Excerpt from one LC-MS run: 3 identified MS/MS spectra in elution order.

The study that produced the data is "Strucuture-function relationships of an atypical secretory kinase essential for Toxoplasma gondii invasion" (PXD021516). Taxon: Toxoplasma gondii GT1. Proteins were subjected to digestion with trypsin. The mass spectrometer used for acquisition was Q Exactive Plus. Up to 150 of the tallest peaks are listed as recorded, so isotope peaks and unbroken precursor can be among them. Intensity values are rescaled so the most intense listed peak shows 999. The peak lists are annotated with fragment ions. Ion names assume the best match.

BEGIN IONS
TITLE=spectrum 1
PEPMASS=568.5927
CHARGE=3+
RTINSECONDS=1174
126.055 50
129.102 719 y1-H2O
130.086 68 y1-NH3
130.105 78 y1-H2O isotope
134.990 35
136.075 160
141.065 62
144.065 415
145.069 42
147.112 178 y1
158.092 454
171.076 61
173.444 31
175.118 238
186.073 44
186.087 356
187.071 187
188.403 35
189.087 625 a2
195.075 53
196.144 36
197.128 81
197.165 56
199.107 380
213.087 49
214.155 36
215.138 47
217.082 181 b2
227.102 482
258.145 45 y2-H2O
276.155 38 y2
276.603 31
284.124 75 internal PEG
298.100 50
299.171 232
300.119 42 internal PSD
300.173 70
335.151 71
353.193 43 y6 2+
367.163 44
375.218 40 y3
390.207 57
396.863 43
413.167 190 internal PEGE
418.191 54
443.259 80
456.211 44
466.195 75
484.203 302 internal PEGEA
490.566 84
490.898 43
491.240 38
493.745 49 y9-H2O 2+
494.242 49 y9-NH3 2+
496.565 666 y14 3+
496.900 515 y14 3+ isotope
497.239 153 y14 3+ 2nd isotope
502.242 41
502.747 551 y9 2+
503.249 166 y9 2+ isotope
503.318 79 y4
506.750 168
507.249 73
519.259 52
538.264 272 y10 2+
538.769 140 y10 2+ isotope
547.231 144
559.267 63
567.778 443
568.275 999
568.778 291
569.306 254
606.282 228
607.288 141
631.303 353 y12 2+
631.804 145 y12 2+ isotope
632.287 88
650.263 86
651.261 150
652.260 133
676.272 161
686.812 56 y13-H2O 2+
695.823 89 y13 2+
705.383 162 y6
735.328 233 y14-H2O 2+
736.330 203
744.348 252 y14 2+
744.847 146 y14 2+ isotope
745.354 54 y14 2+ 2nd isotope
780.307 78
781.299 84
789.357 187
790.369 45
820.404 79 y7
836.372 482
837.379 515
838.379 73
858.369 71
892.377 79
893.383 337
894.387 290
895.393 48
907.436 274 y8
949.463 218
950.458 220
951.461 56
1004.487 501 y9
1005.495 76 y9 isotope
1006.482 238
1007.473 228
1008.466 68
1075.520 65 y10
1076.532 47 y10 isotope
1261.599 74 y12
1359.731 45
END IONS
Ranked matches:
* DTPEGEAPSDSDKVEK | 99%
Modified residues: none

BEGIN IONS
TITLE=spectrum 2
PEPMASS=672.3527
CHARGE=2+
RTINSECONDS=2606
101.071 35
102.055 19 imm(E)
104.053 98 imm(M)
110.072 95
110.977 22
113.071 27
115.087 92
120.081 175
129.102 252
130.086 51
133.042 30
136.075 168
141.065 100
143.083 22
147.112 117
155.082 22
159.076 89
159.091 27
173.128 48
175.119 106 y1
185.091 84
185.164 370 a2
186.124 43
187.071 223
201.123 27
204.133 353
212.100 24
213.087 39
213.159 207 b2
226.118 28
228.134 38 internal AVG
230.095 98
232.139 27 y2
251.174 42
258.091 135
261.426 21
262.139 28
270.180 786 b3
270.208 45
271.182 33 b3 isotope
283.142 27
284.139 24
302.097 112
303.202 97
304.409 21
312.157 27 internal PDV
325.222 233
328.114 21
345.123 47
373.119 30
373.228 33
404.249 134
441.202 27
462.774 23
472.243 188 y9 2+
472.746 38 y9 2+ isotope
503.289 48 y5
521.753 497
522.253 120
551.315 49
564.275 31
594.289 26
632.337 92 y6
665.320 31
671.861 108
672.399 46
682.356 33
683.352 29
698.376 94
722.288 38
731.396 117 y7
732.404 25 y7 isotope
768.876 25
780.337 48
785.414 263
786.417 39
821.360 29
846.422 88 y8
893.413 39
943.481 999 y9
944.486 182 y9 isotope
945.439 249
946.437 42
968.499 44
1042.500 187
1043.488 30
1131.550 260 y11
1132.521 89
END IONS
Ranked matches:
* VLGMPDVETAVGR | 99%
Modified residues: none
Probable second peptide in the scan: ADDPC[+57.0215]SFFTVGK (2+), giving 147.112 -> y1, 187.071 -> b2, 204.133 -> y2, 302.097 -> b3, 303.202 -> y3, 404.249 -> y4, 551.315 -> y5, 785.414 -> y7, 1042.500 -> y9

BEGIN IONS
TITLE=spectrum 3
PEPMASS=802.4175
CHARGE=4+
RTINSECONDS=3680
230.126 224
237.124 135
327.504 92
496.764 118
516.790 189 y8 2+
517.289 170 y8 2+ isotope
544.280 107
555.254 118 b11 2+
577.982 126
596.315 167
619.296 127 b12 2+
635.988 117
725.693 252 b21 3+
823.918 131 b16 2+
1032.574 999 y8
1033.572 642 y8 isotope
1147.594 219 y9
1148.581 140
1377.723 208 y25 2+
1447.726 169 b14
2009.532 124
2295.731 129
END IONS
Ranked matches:
* HGEEGSRPTGTKPLQALATQDPELYELLR | 90%
Modified residues: none